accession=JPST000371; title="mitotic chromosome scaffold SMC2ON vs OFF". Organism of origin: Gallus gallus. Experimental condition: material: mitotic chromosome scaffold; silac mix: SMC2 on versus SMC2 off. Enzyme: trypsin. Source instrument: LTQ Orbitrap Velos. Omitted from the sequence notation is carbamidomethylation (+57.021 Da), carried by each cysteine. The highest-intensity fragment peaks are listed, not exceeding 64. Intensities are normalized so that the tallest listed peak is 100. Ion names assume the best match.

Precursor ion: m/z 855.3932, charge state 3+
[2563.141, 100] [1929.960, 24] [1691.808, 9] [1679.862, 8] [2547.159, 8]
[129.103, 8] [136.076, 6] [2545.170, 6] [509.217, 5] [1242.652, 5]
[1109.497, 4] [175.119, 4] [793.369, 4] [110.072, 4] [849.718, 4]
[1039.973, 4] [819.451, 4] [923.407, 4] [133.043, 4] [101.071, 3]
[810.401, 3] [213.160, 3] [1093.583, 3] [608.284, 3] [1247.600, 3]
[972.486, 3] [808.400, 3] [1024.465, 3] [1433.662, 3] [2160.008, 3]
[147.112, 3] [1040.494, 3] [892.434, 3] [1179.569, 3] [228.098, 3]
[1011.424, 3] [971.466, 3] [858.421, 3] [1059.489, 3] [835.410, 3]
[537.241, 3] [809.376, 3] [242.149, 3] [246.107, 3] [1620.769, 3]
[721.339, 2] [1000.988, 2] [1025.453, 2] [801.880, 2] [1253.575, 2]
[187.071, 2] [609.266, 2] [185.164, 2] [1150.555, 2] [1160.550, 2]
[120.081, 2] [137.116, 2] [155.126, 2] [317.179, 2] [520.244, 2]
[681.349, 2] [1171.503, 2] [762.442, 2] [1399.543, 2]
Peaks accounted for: b8+ 793.369 | imm H 110.072 | precursor-NH3+++ 849.718 | y18++ 1039.973 | imm C(cam) 133.043 | imm Q 101.071 | y9+ 1093.583 | b9+ 892.434 | y17++ 971.466 | y10+ 1253.575 | b2+ 187.071 | imm F 120.081 | y1-H2O+ 137.116 | y1+ 155.126 | y5+ 681.349
Top hit: GEEGLHGIVSCTACGQQVNHFQK[Label:13C(6)15N(2)] [85%]
PTMs: a heavy SILAC label on K23; Monoisotopic mass: 2563.1787 Da; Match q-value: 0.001